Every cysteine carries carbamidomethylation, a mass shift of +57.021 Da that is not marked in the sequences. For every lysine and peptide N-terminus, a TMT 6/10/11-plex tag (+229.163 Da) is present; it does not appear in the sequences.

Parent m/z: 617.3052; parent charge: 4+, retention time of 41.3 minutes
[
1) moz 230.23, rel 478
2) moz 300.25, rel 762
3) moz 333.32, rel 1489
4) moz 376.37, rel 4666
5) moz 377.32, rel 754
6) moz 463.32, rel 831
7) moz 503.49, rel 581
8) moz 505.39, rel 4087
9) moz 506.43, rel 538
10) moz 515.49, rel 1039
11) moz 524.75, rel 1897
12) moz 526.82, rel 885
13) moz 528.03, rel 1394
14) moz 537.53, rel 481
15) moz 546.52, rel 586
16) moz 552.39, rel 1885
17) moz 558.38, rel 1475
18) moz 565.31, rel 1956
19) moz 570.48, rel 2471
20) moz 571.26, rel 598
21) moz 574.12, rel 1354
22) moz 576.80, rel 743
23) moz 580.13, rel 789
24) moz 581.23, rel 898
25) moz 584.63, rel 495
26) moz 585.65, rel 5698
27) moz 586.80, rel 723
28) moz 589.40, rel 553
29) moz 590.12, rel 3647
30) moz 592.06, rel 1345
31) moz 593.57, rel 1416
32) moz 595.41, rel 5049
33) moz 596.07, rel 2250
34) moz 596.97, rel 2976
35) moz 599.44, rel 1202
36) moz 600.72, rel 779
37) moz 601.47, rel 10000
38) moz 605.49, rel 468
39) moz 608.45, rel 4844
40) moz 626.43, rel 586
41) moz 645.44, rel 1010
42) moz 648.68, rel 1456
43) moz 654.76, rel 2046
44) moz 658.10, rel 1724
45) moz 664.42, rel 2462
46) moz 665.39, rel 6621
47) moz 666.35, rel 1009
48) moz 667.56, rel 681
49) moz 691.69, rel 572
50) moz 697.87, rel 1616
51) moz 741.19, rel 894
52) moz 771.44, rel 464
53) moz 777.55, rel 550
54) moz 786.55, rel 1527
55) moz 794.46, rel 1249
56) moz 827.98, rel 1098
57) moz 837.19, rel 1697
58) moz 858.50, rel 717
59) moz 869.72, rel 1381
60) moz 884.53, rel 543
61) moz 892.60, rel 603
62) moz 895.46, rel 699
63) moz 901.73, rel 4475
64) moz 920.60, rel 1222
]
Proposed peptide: M[Oxidation]LHTGERPFPCTECEK
Estimated confidence: 99%
Modifications: oxidation on M1
Monoisotopic mass: 2465.1907 Da
Precursor error: +0.4 ppm
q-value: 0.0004
Protein: Zinc finger protein 746 (ZNF746, Q6NUN9)
Position in protein: 530-545
Peak assignments:
[
1) moz 230.23, rel 478, ann ?
2) moz 300.25, rel 762, ann ?
3) moz 333.32, rel 1489, ann y3++
4) moz 376.37, rel 4666, ann y1
5) moz 377.32, rel 754, ann ?
6) moz 463.32, rel 831, ann ?
7) moz 503.49, rel 581, ann ?
8) moz 505.39, rel 4087, ann y2
9) moz 506.43, rel 538, ann y2 13C
10) moz 515.49, rel 1039, ann ?
11) moz 524.75, rel 1897, ann b11+++
12) moz 526.82, rel 885, ann ?
13) moz 528.03, rel 1394, ann ?
14) moz 537.53, rel 481, ann ?
15) moz 546.52, rel 586, ann ?
16) moz 552.39, rel 1885, ann ?
17) moz 558.38, rel 1475, ann ?
18) moz 565.31, rel 1956, ann ?
19) moz 570.48, rel 2471, ann ?
20) moz 571.26, rel 598, ann ?
21) moz 574.12, rel 1354, ann ?
22) moz 576.80, rel 743, ann y7++
23) moz 580.13, rel 789, ann ?
24) moz 581.23, rel 898, ann ?
25) moz 584.63, rel 495, ann b8++
26) moz 585.65, rel 5698, ann ?
27) moz 586.80, rel 723, ann ?
28) moz 589.40, rel 553, ann ?
29) moz 590.12, rel 3647, ann ?
30) moz 592.06, rel 1345, ann ?
31) moz 593.57, rel 1416, ann ?
32) moz 595.41, rel 5049, ann ?
33) moz 596.07, rel 2250, ann ?
34) moz 596.97, rel 2976, ann ?
35) moz 599.44, rel 1202, ann a3
36) moz 600.72, rel 779, ann ?
37) moz 601.47, rel 10000, ann b13+++
38) moz 605.49, rel 468, ann ?
39) moz 608.45, rel 4844, ann ?
40) moz 626.43, rel 586, ann ?
41) moz 645.44, rel 1010, ann ?
42) moz 648.68, rel 1456, ann ?
43) moz 654.76, rel 2046, ann ?
44) moz 658.10, rel 1724, ann b9++
45) moz 664.42, rel 2462, ann ?
46) moz 665.39, rel 6621, ann y3
47) moz 666.35, rel 1009, ann y3 13C
48) moz 667.56, rel 681, ann ?
49) moz 691.69, rel 572, ann ?
50) moz 697.87, rel 1616, ann ?
51) moz 741.19, rel 894, ann ?
52) moz 771.44, rel 464, ann ?
53) moz 777.55, rel 550, ann ?
54) moz 786.55, rel 1527, ann b11++
55) moz 794.46, rel 1249, ann y4
56) moz 827.98, rel 1098, ann b12-H2O++
57) moz 837.19, rel 1697, ann b12++
58) moz 858.50, rel 717, ann ?
59) moz 869.72, rel 1381, ann ?
60) moz 884.53, rel 543, ann ?
61) moz 892.60, rel 603, ann ?
62) moz 895.46, rel 699, ann y5
63) moz 901.73, rel 4475, ann b13++
64) moz 920.60, rel 1222, ann y13++
]

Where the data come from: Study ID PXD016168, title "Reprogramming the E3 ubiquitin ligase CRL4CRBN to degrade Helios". Sample: Homo sapiens. Urea lysis, reduction/alkylation, methanol/chloroform precipitation, LysC/trypsin digestion, TMT 11-plex labelling, high-pH reversed-phase fractionation into 24 pooled fractions; nanoLC 190 min gradient on Orbitrap Fusion Lumos. Experimental condition: run type: fraction series; strain: Jurkat; material: cells; health: T-cell acute lymphoblastic leukemia cell line; time: 4 hours; tmt channels: vehicle (DMSO) x3, ALV1 1 µM, ALV2 1 µM; fraction: 12. Proteolysis: trypsin. Recorded with CID fragmentation (instrument: Orbitrap Fusion Lumos). Fragment m/z values are accurate only to about 0.5.